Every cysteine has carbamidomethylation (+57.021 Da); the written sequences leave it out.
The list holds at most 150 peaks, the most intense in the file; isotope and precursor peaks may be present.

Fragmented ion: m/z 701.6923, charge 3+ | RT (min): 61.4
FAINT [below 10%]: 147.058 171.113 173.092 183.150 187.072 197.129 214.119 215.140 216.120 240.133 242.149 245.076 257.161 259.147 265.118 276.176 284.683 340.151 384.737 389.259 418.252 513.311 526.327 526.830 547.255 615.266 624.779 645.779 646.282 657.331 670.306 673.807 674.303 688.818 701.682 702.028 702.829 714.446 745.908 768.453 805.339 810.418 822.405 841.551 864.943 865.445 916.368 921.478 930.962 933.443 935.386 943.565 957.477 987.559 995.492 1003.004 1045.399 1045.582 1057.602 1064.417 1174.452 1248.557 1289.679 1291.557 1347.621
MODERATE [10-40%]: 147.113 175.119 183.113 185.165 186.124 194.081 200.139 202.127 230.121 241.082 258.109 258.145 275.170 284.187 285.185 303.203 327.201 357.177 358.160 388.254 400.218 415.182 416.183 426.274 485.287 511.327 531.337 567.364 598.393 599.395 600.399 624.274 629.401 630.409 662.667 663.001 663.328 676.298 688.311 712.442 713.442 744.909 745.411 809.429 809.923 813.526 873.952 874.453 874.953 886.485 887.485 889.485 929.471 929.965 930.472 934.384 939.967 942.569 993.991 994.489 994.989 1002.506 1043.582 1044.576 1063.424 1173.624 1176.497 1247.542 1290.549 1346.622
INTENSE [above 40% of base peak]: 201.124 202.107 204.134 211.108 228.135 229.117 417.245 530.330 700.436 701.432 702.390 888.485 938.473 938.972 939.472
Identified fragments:
147.11	y1+
204.13	y2+
303.20	y3+
417.25	y4+
530.33	y5+
629.40	y6+
813.53	y8+
942.57	y9+
1289.68	y12+
744.91	y14++
809.43	y15++
873.95	y16++
938.47	y17++
1002.51	y18++
228.14	b2+
357.18	b3+
615.27	b5+
1290.55	b11+
645.78	b11++
186.12	y2-H2O+
400.22	y4-NH3+
864.94	y16-H2O++
865.45	y16-NH3++
929.47	y17-H2O++
993.99	y18-NH3++
211.11	b2-NH3+
340.15	b3-NH3+
200.14	a2+
171.11	AV internal
187.07	EG internal
214.12	NV internal
245.08	DE internal
258.11	QE internal
327.20	VLN internal
358.16	DEL internal
426.27	VLNV internal
418.25	y4+ 13C
531.34	y5+ 13C
630.41	y6+ 13C
646.28	b11++ 13C
745.41	y14++ 13C
745.91	y14++ 13C2
809.92	y15++ 13C
810.42	y15++ 13C2
874.45	y16++ 13C
874.95	y16++ 13C2
929.97	y17-H2O++ 13C
930.47	y17-H2O++ 13C2
938.97	y17++ 13C
939.47	y17++ 13C2
939.97	y17++ 13C3
943.57	y9+ 13C
994.49	y18-NH3++ 13C
994.99	y18-NH3++ 13C2
995.49	y18-NH3++ 13C3
1003.00	y18++ 13C
1291.56	b11+ 13C
Peptide call: VQEEEGK[Methyl]TMDELAVLNVGK [0.85]
Modifications: methylation on K7 | Formula: C89H151N23O33S | Theoretical neutral mass: 2102.0565 Da | Bonds covered: 14 of 18 | Source protein: 26S proteasome regulatory subunit (Esi_0253_0009, D7FTN9) | Order not shown by the fragments: G6-K7, T8-D10, L12-A13

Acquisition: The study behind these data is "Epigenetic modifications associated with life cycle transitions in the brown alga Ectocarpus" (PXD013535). Material from Ectocarpus siliculosus was analysed. The sample: strain: Ec32; material: histones from isolated nuclei; extract: acid-extracted histones, SDS-PAGE gel band, protease digest. Digestion of the proteins employed trypsin. These are HCD spectra acquired on Q Exactive HF-X.